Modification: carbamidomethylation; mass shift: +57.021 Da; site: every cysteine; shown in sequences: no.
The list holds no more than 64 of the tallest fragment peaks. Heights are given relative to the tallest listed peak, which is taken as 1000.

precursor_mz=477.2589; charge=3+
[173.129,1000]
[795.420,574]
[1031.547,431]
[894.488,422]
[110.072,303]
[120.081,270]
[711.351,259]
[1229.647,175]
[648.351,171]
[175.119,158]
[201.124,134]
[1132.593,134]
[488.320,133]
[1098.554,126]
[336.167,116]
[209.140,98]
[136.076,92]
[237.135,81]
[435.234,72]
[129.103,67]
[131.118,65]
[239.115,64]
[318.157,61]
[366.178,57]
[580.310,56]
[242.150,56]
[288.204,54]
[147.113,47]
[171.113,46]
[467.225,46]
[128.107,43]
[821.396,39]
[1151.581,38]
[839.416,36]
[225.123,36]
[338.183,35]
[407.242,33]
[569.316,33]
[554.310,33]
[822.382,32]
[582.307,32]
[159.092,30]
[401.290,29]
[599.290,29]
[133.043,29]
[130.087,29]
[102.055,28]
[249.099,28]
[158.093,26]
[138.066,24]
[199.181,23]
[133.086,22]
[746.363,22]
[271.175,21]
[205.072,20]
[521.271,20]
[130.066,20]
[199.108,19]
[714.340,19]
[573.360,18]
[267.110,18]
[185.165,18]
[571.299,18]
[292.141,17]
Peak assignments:
110.072,immonium H
120.081,immonium F
133.043,immonium C(cam)
158.093,y1-NH3
171.113,internal-PT-CO
173.129,a2
175.119,y1
199.108,internal-PT
201.124,b2
209.140,internal-HV-CO
237.135,internal-HV
239.115,internal-TH
271.175,y2-NH3
288.204,y2
318.157,internal-PTH-H2O
336.167,internal-PTH
338.183,internal-THV
401.290,y3
435.234,internal-PTHV
488.320,y4
582.307,internal-PTHVF
648.351,y5
795.420,y6
894.488,y7
1031.547,y8
1132.593,y9
1229.647,y10
Top candidate: SLPTHVFCSILR (very strong, 99%)
Modified residues: only the fixed ones; Molecular formula: C64H104N18O17S; Calculated monoisotopic mass: 1428.7548 Da; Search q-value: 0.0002; Species: Trypanosoma brucei

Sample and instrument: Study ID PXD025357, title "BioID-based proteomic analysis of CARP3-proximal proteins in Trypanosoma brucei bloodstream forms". The sample was taken from Trypanosoma brucei. Proteolysis was carried out with trypsin. The instrument in this experiment was Q Exactive. Peaks come from MaxQuant's processed lists, in which most multiply charged fragments are given as 1+.